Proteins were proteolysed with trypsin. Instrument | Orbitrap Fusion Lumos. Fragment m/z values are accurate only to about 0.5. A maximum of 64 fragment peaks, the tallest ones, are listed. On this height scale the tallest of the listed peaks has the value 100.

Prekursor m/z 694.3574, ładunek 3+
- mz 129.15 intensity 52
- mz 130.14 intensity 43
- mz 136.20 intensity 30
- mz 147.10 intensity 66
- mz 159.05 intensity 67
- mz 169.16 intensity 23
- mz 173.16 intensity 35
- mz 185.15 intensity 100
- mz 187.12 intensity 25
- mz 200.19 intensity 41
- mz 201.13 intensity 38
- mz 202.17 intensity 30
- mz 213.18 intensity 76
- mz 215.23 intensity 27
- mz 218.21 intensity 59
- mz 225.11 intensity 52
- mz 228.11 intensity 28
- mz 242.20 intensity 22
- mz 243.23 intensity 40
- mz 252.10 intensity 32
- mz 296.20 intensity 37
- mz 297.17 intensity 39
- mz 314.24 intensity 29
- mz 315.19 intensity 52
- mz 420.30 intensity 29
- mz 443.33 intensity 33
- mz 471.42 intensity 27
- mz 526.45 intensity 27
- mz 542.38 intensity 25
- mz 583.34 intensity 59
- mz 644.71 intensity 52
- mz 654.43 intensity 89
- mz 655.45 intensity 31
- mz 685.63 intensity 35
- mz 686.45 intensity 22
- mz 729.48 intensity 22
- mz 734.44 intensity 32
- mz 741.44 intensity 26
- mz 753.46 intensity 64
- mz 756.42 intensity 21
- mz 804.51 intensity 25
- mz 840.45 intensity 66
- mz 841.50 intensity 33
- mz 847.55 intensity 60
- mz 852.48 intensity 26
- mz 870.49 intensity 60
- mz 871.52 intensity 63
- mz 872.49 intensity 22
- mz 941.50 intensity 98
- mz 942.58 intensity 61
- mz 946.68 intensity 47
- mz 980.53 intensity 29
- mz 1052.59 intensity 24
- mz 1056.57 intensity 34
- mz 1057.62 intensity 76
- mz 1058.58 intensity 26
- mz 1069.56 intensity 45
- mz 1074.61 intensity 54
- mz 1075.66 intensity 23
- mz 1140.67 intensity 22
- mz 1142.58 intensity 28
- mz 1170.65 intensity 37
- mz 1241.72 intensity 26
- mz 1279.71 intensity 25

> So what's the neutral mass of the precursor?
Mass (neutral) 2080.050 Da, computed as (m/z − 1.00728) × 3.

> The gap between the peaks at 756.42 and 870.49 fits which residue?
Here the gap is 114.07, a match for asparagine (N) with its residue mass of 114.04.

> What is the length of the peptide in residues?
Its length is 20 residues.

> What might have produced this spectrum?
VLTAEELNAAQTSVAYGCIK (confidence 99%)

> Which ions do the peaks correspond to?
129.15 = y1-H2O; 136.20 = immonium Y; 147.10 = y1; 185.15 = a2; 213.18 = b2; 242.20 = y2-H2O; 296.20 = b3-H2O; 314.24 = b3; 420.30 = y4; 471.42 = y9^2 or b9^2; 526.45 = y10-H2O^2; 583.34 = y5; 654.43 = y6; 655.45 = y6+i; 753.46 = y7; 756.42 = b7; 840.45 = y8; 841.50 = y8+i; 852.48 = b8-H2O; 870.49 = b8; 941.50 = y9 or b9; 1069.56 = y10; 1140.67 = y11 or b11; 1241.72 = b12

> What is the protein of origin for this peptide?
Arginine--tRNA ligase, cytoplasmic (RARS1, P54136), residues 485 to 504.